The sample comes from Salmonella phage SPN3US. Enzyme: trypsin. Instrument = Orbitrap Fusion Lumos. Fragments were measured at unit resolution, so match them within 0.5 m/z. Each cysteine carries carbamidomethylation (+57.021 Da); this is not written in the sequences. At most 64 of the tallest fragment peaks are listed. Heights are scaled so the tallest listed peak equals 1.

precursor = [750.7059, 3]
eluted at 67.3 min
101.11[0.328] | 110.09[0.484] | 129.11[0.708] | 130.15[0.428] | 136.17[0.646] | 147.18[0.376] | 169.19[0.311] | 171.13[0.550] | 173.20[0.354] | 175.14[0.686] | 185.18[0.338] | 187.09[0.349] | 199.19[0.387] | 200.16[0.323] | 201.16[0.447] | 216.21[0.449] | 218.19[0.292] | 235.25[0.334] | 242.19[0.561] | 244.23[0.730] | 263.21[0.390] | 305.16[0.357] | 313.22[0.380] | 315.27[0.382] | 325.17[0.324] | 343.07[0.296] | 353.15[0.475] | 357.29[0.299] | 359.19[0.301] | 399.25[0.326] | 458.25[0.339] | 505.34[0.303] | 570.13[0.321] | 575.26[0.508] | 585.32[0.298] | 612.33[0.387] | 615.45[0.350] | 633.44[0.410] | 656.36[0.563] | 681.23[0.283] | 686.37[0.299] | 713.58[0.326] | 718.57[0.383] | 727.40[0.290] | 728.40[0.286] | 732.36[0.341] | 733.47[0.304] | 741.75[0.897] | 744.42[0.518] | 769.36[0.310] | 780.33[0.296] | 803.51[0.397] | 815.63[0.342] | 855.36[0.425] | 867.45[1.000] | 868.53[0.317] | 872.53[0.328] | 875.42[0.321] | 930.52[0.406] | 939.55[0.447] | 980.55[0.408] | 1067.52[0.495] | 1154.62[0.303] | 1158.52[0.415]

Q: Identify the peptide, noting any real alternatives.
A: LGAAGGSAALSQAQSLSM(ox)QAESAK
Confidence in the match: 0.99

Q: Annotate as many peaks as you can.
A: 867.45 -> y8, 741.75 -> y14^2+, 129.11 -> y1-H2O, 656.36 -> b9, 242.19 -> b3, 171.13 -> b2, 1067.52 -> y10, 633.44 -> y6, 980.55 -> y9, 313.22 -> b4, 147.18 -> y1, 305.16 -> y3, 868.53 -> y8 isotope, 769.36 -> b10, 505.34 -> y5, 585.32 -> b8, 780.33 -> y7, 218.19 -> y2

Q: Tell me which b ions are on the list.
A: b2, b3, b4, b8, b9 and b10.

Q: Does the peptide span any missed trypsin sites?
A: It has none.

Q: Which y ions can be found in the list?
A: y1, y2, y3, y5, y6, y7, y8, y9, y10 and y14.

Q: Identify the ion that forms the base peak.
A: The peak at m/z 867.45 is the ion y8, which here means the last 8 residues (SMQAESAK), charge 1+.